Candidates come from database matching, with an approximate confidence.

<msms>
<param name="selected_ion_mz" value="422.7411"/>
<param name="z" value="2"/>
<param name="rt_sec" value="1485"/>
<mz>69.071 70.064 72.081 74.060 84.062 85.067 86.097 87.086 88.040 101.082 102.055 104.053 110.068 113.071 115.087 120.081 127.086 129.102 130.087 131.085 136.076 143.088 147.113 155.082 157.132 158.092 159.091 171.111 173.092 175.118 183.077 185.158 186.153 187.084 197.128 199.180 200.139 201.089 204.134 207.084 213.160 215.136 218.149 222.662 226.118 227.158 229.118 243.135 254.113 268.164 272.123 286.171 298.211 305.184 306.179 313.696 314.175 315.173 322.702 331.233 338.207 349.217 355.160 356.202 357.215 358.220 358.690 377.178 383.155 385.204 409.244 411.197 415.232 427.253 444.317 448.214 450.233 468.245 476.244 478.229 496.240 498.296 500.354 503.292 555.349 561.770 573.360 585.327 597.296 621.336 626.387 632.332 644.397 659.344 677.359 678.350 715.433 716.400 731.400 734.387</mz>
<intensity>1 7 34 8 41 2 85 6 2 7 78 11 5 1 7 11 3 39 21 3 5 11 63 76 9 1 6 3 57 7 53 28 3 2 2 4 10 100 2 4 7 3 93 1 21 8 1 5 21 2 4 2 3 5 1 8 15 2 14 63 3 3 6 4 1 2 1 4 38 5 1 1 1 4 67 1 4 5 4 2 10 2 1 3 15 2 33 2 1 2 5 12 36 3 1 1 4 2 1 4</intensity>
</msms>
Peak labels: immonium L/I = 86.097 | a1 = 102.055 | y1-H2O = 129.102 | y1-NH3 = 130.087 | y1 = 147.113 | a2 = 173.092 | b2-H2O = 183.077 | y2-H2O = 200.139 | b2 = 201.089 | y2 = 218.149 | y4^2+ = 222.662 | internal EI = 243.135 | b3-H2O = 254.113 | b3 = 272.123 | internal ILA = 298.211 | y6-H2O^2+ = 313.696 | y6^2+ = 322.702 | y3 = 331.233 | y7-H2O^2+ = 349.217 | y7^2+ = 358.220 | b4-H2O = 383.155 | internal AEIL = 427.253 | y4 = 444.317 | b5-H2O = 496.240 | y5-H2O = 555.349 | y5 = 573.360 | y6-H2O = 626.387 | y6 = 644.397 | y7 = 715.433
Peptide: EAAEILAK
Conf.: confident
Matched intensity: 67%
Backbone bonds with an ion: 7 of 7
From protein: Pyruvate dehydrogenase E1 component (aceE, P0AFG9)
Position in protein: 741-748
Taxon: Escherichia coli
Measured neutral mass: 843.468 Da
Residues whose order the peaks leave open: none

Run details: The biological material was derived from Escherichia coli. Sample conditions: material: cells; extract: insoluble protein aggregates (detergent-washed pellet). Proteolysis was carried out with trypsin. Acquisition instrument: Q Exactive HF.